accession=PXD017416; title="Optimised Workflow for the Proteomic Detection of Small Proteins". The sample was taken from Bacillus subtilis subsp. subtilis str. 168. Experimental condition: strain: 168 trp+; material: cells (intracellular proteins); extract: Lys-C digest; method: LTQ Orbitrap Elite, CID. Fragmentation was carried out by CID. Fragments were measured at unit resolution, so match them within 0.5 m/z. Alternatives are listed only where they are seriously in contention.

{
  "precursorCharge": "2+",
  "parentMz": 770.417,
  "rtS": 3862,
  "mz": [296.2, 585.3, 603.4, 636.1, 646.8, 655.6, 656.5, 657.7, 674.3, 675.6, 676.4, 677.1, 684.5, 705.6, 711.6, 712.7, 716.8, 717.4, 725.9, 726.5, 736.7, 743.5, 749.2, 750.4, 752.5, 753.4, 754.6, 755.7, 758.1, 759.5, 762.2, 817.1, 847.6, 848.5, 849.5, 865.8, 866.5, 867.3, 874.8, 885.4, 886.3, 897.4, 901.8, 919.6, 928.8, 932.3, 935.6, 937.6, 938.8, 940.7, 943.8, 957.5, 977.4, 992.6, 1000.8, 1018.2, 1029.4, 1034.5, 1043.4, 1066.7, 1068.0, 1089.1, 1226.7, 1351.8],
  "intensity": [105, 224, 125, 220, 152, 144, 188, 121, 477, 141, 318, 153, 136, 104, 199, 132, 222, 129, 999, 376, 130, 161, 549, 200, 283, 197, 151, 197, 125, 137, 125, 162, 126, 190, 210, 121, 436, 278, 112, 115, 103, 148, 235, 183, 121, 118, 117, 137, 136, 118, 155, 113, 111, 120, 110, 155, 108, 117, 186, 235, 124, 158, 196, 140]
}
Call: ISLPENLVAELDGVA (secure)
Modifications: none
Formula: C68H114N16O24
Theoretical neutral mass: 1538.8192 Da
Intensity explained: 24%
Source protein: Antitoxin EndoAI (ndoAI, P96621)
Taxon: Bacillus subtilis
Termini: one end was not made by the enzyme
Order taken from the database: I1-L3, P4-V8, L11-G13, V14-A15
Peak annotations: {"603.4": "y6", "674.3": "y7", "1226.7": "y12", "866.5": "b8", "937.6": "b9", "1066.7": "b10", "1351.8": "b13", "585.3": "y6-H2O", "296.2": "b3-H2O", "848.5": "b8-H2O", "849.5": "b8-NH3", "919.6": "b9-H2O", "867.3": "b8 isotope"}